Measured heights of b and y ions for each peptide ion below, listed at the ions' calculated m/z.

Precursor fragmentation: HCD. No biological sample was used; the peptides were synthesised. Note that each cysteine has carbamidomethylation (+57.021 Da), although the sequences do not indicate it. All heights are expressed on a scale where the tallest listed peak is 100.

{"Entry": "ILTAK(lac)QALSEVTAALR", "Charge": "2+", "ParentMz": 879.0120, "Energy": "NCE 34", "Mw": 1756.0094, "mz": [175.119,227.175,288.203,328.223,359.240,399.260,430.277,456.282,531.325,599.376,630.393,679.886,727.435,759.436,798.472,846.468,959.552,1030.589,1158.648,1358.764,1429.801,1530.849], "i": [19,23,8,13,9,4,10,2,18,5,17,4,2,19,7,74,67,98,100,46,26,22], "assignment": ["y1","b2","y2","b3","y3","b4","y4","b8++","y5","b5","y6","y12++","b6","y7","b7","y8","y9","y10","y11","y12","y13","y14"]}

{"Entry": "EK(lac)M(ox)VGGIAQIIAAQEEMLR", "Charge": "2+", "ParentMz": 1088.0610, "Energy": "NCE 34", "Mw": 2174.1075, "mz": [175.119,288.203,330.166,419.243,477.201,548.286,677.329,805.387,876.424,944.463,947.461,1060.546,1173.630,1301.688,1372.725,1485.809,1542.831,1599.852,1698.921], "i": [40,8,42,13,20,22,9,21,32,6,64,65,41,47,100,18,29,71,25], "assignment": ["y1","y2","b2","y3","b3","y4","y5","y6","y7","b17++","y8","y9","y10","y11","y12","y13","y14","y15","y16"]}

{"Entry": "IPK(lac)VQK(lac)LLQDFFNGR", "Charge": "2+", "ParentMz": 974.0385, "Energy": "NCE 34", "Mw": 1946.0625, "mz": [175.119,211.144,232.140,411.260,510.329,638.387,838.503,951.587], "i": [15,11,100,51,13,7,12,8], "assignment": ["y1","b2","y2","b3","b4","b5","b6","b7"]}

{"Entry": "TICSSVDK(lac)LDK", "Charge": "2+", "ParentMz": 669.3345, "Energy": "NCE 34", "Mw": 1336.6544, "mz": [147.113,215.139,262.140,375.224,462.202,575.340,690.367,789.435,876.467,963.499], "i": [30,47,19,19,2,44,55,29,75,100], "assignment": ["y1","b2","y2","y3","b4","y4","y5","y6","y7","y8"]}

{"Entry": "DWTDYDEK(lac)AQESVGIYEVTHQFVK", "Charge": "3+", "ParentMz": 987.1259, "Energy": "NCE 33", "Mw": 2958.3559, "mz": [147.113,246.181,302.114,393.250,403.161,518.188,521.308,575.798,658.367,660.851,759.415,858.483,882.452,917.970,987.526,1018.028,1140.063,1150.589,1263.673,1320.695,1329.632,1419.763,1506.795,1635.838,1763.896,1834.933], "i": [29,7,82,12,17,18,18,8,20,11,56,29,7,12,43,9,8,85,15,100,7,16,29,21,10,8], "assignment": ["y1","y2","b2","y3","b3","b4","y4","y9++","y5","y11++","y6","y7","y15++","y16++","y8","y17++","y19++","y9","y10","y11","y22++","y12","y13","y14","y15","y16"]}

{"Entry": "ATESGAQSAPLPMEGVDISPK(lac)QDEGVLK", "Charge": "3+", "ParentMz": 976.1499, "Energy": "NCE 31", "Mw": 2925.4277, "mz": [147.113,173.092,260.197,302.135,359.265,389.167,416.287,446.188,494.769,517.225,543.295,545.329,586.812,645.284,660.356,732.316,778.912,788.415,803.353,900.406,908.953,957.480,988.531,1013.490,1014.022,1062.548,1085.584,1098.067,1110.543,1172.616,1241.583,1269.641,1284.592,1285.700,1370.626,1377.679,1400.727,1427.647,1499.795,1526.716,1556.817,1641.742,1685.859,1754.827,1816.900,1841.859,1913.953], "i": [19,5,28,6,2,5,13,5,3,14,77,16,24,17,16,12,1,19,27,3,1,25,10,29,1,4,100,4,2,82,2,1,1,15,1,1,31,4,4,1,7,1,3,1,1,2,1], "assignment": ["y1","b2","y2","b3","y3","b4","y4","b5","y8++","b6","y9++","y5","y10++","b7","y6","b8","y14++","y7","b9","b10","y16++","y17++","y8","b11","y18++","y19++","y9","y20++","b12","y10","b13","y24++","b25++","y11","b14","y26++","y12","b15","y13","b16","y14","b17","y15","b18","y16","b19","y17"]}

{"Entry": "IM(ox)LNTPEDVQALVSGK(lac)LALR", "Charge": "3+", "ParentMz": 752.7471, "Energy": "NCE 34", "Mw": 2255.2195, "mz": [175.119,261.127,288.203,359.240,374.211,472.324,488.254,589.301,729.462,815.397,816.494,915.562,930.424,1028.646,1029.492,1099.683,1227.742], "i": [35,14,15,8,5,8,10,15,34,5,100,66,19,27,9,21,14], "assignment": ["y1","b2","y2","y3","b3","y4","b4","b5","y6","b7","y7","y8","b8","y9","b9","y10","y11"]}